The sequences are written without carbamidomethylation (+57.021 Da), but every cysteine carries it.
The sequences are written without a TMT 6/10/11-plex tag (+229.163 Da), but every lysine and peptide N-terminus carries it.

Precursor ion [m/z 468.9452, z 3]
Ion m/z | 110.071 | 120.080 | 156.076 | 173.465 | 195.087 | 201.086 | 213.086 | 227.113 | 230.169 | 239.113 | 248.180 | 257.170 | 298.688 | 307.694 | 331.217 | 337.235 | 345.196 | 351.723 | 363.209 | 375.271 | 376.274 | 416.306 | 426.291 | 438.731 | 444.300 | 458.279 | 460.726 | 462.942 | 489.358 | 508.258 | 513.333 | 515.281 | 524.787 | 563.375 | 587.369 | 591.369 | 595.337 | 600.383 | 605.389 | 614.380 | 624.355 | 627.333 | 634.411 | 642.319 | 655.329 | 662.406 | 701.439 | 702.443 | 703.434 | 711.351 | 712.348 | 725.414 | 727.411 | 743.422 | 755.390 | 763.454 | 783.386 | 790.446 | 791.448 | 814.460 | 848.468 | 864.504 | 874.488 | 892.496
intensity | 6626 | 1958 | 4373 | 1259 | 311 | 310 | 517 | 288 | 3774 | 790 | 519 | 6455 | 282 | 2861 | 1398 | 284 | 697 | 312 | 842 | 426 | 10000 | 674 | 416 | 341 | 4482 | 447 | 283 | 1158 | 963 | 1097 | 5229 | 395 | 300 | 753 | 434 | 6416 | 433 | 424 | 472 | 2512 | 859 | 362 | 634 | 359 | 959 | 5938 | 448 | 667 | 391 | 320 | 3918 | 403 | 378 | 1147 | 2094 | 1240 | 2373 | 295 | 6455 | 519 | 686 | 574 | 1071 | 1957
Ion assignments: 376.274 -> y1; 110.071 -> Imm-H; 257.170 -> y2^2+; 791.448 -> b5; 591.369 -> b3; 662.406 -> b4; 513.333 -> y2; 444.300 -> b2; 230.169 -> intact tag; 307.694 -> y3^2+; 614.380 -> y3; 120.080 -> Imm-F; 892.496 -> b6; 331.217 -> b1; 763.454 -> a5; 462.942 -> prec-H2O^3+; 743.422 -> y4; 874.488 -> b6-H2O; 363.209 -> y4-H2O^2+; 239.113 -> int(TH); 563.375 -> a3; 416.306 -> a2; 634.411 -> a4; 864.504 -> a6; 814.460 -> y5; 426.291 -> b2-H2O; 725.414 -> y4-H2O; 515.281 -> b7^2+; 201.086 -> int(AE); 298.688 -> y3-H2O^2+
Peptide: TIFAETHK [99%]
Modifications: only the fixed ones
Molecular formula: C59[13C]8H107N13[15N]2O17
Bonds covered: 7 of 7
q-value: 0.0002
Protein match: Hemerythrin-like domain-containing protein (CTHT_0055400, G0SC01)
Location: 132-139
Organism: Chaetomium thermophilum
Neutral mass: 1403.814 Da

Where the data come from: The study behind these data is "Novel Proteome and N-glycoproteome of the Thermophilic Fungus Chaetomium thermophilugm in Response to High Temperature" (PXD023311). Sample organism: Thermochaetoides thermophila. The sample: strain: CGMCC 3.17990; material: mycelium; medium: CCM medium; time: 3 days growth; temperature: 30, 50 and 55 °C mixed in one TMT set; fraction: 10. Peptides were produced with trypsin as the protease. The instrument in this experiment was Q Exactive Plus; ions were fragmented by HCD.